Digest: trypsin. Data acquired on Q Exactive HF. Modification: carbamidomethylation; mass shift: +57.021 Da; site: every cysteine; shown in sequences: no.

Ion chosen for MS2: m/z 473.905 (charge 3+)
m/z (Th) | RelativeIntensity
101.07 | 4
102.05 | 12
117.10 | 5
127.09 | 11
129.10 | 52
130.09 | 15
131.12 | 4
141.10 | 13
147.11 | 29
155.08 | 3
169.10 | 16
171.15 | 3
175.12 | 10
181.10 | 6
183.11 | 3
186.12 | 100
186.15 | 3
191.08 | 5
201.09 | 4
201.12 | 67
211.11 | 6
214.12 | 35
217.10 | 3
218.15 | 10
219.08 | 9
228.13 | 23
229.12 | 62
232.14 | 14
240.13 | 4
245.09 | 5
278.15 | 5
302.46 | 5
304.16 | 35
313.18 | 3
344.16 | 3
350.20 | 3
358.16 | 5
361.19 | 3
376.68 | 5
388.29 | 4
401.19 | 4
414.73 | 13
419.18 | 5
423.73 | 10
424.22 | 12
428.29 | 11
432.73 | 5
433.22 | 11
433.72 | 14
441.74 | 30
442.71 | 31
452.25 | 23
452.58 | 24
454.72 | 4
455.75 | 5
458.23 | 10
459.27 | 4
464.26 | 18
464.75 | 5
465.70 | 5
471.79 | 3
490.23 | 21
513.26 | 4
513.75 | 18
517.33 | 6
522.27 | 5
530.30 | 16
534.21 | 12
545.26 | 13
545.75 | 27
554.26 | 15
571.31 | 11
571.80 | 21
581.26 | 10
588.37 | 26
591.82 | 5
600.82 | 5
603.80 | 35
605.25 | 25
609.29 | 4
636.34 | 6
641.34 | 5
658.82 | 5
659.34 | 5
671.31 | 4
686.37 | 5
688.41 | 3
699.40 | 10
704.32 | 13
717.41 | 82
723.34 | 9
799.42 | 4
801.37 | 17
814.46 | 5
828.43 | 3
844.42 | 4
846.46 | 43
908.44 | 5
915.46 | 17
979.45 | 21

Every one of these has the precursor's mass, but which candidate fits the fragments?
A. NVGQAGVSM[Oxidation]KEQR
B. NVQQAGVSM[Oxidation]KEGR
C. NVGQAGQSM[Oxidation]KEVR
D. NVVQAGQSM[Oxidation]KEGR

NVVQAGQSM[Oxidation]KEGR (D). Number of matched b and y ions: 3 for A, 7 for B, 3 for C and 13 for D.

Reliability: confident
Peak assignments:
| m/z | ion |
|---|---|
| 101.07 | immonium Q |
| 102.05 | immonium E |
| 175.12 | y_1 |
| 181.10 | y_3²⁺ |
| 186.12 | a_2 |
| 214.12 | b_2 |
| 232.14 | y_2 |
| 313.18 | b_3 |
| 361.19 | y_3 |
| 424.22 | b_4-NH3 |
| 454.72 | y_8²⁺ |
| 490.23 | y_9²⁺ |
| 522.27 | y_10-CH4SO²⁺ |
| 545.26 | y_10-H2O²⁺ |
| 545.75 | y_10-NH3²⁺ |
| 554.26 | y_10²⁺ |
| 571.80 | y_11-CH4SO²⁺ |
| 603.80 | y_11²⁺ |
| 659.34 | y_6-CH4SO |
| 723.34 | y_6 |
| 844.42 | y_8-CH4SO |
| 908.44 | y_8 |
| 915.46 | y_9-CH4SO |
| 979.45 | y_9 |